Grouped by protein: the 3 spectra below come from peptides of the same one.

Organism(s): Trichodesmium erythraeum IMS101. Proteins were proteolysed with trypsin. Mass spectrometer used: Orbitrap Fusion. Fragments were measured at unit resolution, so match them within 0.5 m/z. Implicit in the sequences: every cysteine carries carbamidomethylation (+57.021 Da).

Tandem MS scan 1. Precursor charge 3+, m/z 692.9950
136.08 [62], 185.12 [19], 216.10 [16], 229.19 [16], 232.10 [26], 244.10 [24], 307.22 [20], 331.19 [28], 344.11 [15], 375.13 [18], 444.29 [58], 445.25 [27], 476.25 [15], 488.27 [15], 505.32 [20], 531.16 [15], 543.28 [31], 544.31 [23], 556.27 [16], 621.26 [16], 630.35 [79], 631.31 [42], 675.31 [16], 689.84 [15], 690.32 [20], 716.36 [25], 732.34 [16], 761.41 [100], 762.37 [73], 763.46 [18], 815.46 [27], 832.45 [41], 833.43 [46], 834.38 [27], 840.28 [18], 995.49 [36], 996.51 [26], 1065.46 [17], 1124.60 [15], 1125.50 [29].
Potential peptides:
  NEMSQSYLEYAMSVIVGR (0.99)
Ion assignments:
136.08 [62] "imm Y", 185.12 [19] "n/a", 216.10 [16] "a2", 229.19 [16] "n/a", 232.10 [26] "y2", 244.10 [24] "b2", 307.22 [20] "n/a", 331.19 [28] "y3", 344.11 [15] "n/a", 375.13 [18] "b3", 444.29 [58] "y4", 445.25 [27] "n/a", 476.25 [15] "n/a", 488.27 [15] "n/a", 505.32 [20] "n/a", 531.16 [15] "n/a", 543.28 [31] "y5", 544.31 [23] "n/a", 556.27 [16] "n/a", 621.26 [16] "n/a", 630.35 [79] "y6", 631.31 [42] "y6 13C", 675.31 [16] "n/a", 689.84 [15] "n/a", 690.32 [20] "n/a", 716.36 [25] "n/a", 732.34 [16] "n/a", 761.41 [100] "y7", 762.37 [73] "n/a", 763.46 [18] "n/a", 815.46 [27] "y8-NH3", 832.45 [41] "y8", 833.43 [46] "n/a", 834.38 [27] "n/a", 840.28 [18] "b7", 995.49 [36] "y9", 996.51 [26] "y9 13C", 1065.46 [17] "n/a", 1124.60 [15] "y10", 1125.50 [29] "n/a".

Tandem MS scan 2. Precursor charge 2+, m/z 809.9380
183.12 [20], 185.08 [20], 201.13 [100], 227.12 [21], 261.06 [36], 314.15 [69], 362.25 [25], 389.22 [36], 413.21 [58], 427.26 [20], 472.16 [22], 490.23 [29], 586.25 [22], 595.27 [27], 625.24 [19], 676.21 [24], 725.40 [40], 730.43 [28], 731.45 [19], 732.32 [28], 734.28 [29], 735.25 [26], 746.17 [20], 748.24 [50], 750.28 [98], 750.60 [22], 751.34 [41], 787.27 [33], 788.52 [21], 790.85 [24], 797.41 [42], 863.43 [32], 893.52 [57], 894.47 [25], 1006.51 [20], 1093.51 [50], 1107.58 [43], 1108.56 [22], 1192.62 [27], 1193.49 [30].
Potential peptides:
  EAIIVTELPYQTNK (0.99)
Ion assignments:
183.12 [20] "b2-H2O", 185.08 [20] "n/a", 201.13 [100] "b2", 227.12 [21] "n/a", 261.06 [36] "y2", 314.15 [69] "b3", 362.25 [25] "y3", 389.22 [36] "n/a", 413.21 [58] "n/a", 427.26 [20] "b4", 472.16 [22] "y4-H2O", 490.23 [29] "y4", 586.25 [22] "n/a", 595.27 [27] "n/a", 625.24 [19] "n/a", 676.21 [24] "n/a", 725.40 [40] "n/a", 730.43 [28] "n/a", 731.45 [19] "n/a", 732.32 [28] "y6-H2O", 734.28 [29] "n/a", 735.25 [26] "n/a", 746.17 [20] "n/a", 748.24 [50] "n/a", 750.28 [98] "y6", 750.60 [22] "n/a", 751.34 [41] "n/a", 787.27 [33] "n/a", 788.52 [21] "n/a", 790.85 [24] "n/a", 797.41 [42] "n/a", 863.43 [32] "y7", 893.52 [57] "n/a", 894.47 [25] "n/a", 1006.51 [20] "n/a", 1093.51 [50] "y9", 1107.58 [43] "n/a", 1108.56 [22] "n/a", 1192.62 [27] "y10", 1193.49 [30] "n/a".

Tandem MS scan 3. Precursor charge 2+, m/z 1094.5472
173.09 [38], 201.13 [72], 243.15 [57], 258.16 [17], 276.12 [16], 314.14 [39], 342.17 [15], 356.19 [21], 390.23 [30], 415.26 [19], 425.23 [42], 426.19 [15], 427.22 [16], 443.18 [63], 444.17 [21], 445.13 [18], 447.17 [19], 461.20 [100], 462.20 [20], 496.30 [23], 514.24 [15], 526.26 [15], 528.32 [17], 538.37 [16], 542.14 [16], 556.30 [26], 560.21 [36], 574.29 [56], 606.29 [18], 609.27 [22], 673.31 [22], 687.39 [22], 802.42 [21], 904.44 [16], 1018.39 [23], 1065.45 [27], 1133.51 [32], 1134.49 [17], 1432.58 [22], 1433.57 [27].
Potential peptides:
  TVIELAEGELDDTDLIANEK (0.99)
Ion assignments:
173.09 [38] "a2", 201.13 [72] "b2", 243.15 [57] "n/a", 258.16 [17] "y2-H2O", 276.12 [16] "y2", 314.14 [39] "b3", 342.17 [15] "n/a", 356.19 [21] "n/a", 390.23 [30] "y3", 415.26 [19] "a4", 425.23 [42] "b4-H2O", 426.19 [15] "b4-H2O 13C", 427.22 [16] "n/a", 443.18 [63] "b4", 444.17 [21] "n/a", 445.13 [18] "n/a", 447.17 [19] "n/a", 461.20 [100] "y4", 462.20 [20] "y4 13C", 496.30 [23] "n/a", 514.24 [15] "n/a", 526.26 [15] "n/a", 528.32 [17] "a5", 538.37 [16] "b5-H2O", 542.14 [16] "n/a", 556.30 [26] "b5", 560.21 [36] "n/a", 574.29 [56] "y5", 606.29 [18] "n/a", 609.27 [22] "b6-H2O", 673.31 [22] "n/a", 687.39 [22] "y6", 802.42 [21] "y7", 904.44 [16] "n/a", 1018.39 [23] "y9", 1065.45 [27] "n/a", 1133.51 [32] "y10", 1134.49 [17] "y10 13C", 1432.58 [22] "y13", 1433.57 [27] "n/a".

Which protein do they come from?
DNA gyrase subunit A (gyrA, Q10X34).

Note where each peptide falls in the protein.
NEMSQSYLEYAMSVIVGR (15-32), EAIIVTELPYQTNK (261-274), TVIELAEGELDDTDLIANEK (489-508).

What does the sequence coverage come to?
covered=52; length=885 residues; coverage=6%